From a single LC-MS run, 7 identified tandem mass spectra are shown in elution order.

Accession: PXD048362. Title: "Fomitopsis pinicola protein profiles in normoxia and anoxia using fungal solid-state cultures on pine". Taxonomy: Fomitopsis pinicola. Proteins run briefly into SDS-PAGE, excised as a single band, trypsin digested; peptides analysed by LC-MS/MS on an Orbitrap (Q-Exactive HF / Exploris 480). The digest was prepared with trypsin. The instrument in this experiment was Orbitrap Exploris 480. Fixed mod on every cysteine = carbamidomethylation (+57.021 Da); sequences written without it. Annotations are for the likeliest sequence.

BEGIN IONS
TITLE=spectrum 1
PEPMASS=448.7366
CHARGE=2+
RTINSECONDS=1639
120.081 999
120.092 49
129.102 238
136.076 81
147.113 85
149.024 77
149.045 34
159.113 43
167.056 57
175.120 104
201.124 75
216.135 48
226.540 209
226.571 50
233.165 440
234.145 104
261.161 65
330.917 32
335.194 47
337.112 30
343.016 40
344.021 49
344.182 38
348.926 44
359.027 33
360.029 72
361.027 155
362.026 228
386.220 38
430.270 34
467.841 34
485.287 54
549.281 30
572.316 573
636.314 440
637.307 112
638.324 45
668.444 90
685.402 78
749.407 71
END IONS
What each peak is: y1+ at 175.12; y4+ at 549.28; y5+ at 636.31; y6+ at 749.41; b2+ at 261.16; y4-CH4SO+ at 485.29; y5-CH4SO+ at 572.32; y6-CH4SO+ at 685.40; a2+ at 233.17; internal LS at 201.12; F immonium at 120.08
Sequence: FLSVM[Oxidation]QR (0.90); else FLM[Oxidation]SNLR (0.05)
Another sequence also explains some of the peaks.
Mods: oxidation on M5 | Formula: C39H65N11O11S | Calculated monoisotopic mass: 895.4586 Da | Protein match: Ribosomal protein S8 (FOMPIDRAFT_1025602, S8DXF1)

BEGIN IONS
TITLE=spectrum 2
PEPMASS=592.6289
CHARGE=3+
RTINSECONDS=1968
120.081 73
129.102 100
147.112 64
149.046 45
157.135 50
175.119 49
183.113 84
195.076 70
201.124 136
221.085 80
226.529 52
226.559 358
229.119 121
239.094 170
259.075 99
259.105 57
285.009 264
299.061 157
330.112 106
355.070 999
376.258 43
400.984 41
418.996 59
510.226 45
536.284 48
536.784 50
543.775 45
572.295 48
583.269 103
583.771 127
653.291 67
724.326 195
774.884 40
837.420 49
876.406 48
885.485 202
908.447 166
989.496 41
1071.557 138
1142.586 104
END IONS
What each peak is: y1+ at 147.11; y3+ at 376.26; y8+ at 885.49; y9+ at 1071.56; y9++ at 536.28; y10+ at 1142.59; b2+ at 229.12; y1-H2O+ at 129.10; a2+ at 201.12; F immonium at 120.08; y9++ iso1 at 536.78
Sequence: LDSGNFAWGSEHVTKK (0.90)
Mods: none | Formula: C79H118N22O25 | Calculated monoisotopic mass: 1774.8638 Da | Protein match: 40S ribosomal protein S8 (FOMPIDRAFT_1022771, S8ECE6)

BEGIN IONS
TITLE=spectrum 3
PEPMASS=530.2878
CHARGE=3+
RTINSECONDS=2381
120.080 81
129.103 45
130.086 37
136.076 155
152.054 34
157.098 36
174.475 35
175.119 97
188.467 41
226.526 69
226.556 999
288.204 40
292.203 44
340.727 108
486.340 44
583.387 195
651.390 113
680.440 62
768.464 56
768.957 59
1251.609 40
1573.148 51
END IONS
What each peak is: y1+ at 175.12; y4+ at 486.34; y5+ at 583.39; y5++ at 292.20; y6+ at 680.44; y6++ at 340.73; Y immonium at 136.08
Sequence: IYHSYASSPPLVVR (0.90)
Mods: none | Formula: C74H113N19O20 | Calculated monoisotopic mass: 1587.8409 Da | Protein match: Type 2A phosphatase activator TIP41 (FOMPIDRAFT_1024528, S8FKG7)

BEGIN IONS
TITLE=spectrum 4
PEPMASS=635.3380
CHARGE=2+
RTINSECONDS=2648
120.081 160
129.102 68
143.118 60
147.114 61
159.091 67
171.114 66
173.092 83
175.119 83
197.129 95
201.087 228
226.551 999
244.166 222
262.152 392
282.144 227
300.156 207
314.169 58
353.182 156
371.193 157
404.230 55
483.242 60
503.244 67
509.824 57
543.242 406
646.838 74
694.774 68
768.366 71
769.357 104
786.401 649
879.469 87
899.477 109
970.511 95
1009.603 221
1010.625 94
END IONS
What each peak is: y1+ at 147.11; y2+ at 244.17; y5+ at 503.24; y8+ at 786.40; y9+ at 899.48; y10+ at 970.51; b2+ at 201.09; b3+ at 300.16; b4+ at 371.19; y1-H2O+ at 129.10; b3-H2O+ at 282.14; b4-H2O+ at 353.18; a2+ at 173.09; internal AV-CO at 143.12; internal AV at 171.11; internal PSVSGD at 543.24
Sequence: EAVAIPSVSGDPK (0.99)
Mods: none | Formula: C55H92N14O20 | Calculated monoisotopic mass: 1268.6612 Da

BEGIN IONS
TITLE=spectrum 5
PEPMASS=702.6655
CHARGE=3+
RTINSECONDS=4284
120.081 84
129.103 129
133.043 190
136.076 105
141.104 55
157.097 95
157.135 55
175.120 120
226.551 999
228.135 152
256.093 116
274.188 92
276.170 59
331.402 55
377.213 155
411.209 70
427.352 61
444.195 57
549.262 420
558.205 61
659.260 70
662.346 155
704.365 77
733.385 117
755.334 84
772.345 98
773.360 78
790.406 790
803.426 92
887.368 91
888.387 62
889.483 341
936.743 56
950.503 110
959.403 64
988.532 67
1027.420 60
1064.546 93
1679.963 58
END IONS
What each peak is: y1+ at 175.12; y2+ at 276.17; y3+ at 377.21; y5+ at 549.26; y6+ at 662.35; y7+ at 733.39; y8+ at 790.41; y9+ at 889.48; y10+ at 988.53; b6+ at 659.26; b7+ at 772.35; b8+ at 887.37; b7-NH3+ at 755.33; internal VG-CO at 129.10; internal VG at 157.10; internal VGA at 228.14; C(cam) immonium at 133.04
Sequence: TENQDAIDACVVGALGDTTR (0.99)
Mods: only the fixed ones | Formula: C84H140N26O35S | Calculated monoisotopic mass: 2104.9695 Da | Protein match: Plasma membrane ATPase (FOMPIDRAFT_1025507, S8FCA1)

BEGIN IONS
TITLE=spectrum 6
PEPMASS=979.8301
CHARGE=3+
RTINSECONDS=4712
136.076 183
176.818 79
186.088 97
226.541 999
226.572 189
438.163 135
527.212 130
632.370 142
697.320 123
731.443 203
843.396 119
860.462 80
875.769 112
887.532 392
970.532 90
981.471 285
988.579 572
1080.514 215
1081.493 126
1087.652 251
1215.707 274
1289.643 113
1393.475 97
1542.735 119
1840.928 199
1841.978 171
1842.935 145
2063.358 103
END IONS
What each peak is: y5+ at 632.37; y6+ at 731.44; y8+ at 887.53; y9+ at 988.58; y10+ at 1087.65; y12+ at 1215.71; b2+ at 186.09; b6-NH3+ at 527.21; b8-NH3+ at 697.32; b9-H2O+ at 843.40; b11-NH3+ at 1080.51; Y immonium at 136.08
Sequence: QGGTEAVAFHVPDYSYGAVTGVVESIRK (0.90)
Mods: none | Formula: C131H201N35O42 | Calculated monoisotopic mass: 2936.4668 Da | Protein match: NAD-binding protein (FOMPIDRAFT_1032157, S8F5J6)

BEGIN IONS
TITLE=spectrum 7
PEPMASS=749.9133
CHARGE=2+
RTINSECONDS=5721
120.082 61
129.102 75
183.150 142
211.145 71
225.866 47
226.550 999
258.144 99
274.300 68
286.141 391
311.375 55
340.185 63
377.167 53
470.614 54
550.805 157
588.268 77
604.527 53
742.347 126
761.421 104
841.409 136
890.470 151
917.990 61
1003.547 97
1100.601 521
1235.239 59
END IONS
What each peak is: y6+ at 761.42; y7+ at 890.47; y8+ at 1003.55; y9+ at 1100.60; y9++ at 550.81; b3+ at 286.14; y1-H2O+ at 129.10; a3+ at 258.14; internal IP-CO at 183.15; internal IP at 211.15; internal PLE at 340.19; internal PLELCE at 742.35
Sequence: GDIIPLELCEVLK (0.90)
Mods: only the fixed ones | Formula: C67H115N15O21S | Calculated monoisotopic mass: 1497.8113 Da | Protein match: Argonaute-like protein (FOMPIDRAFT_1023402, S8ECS4)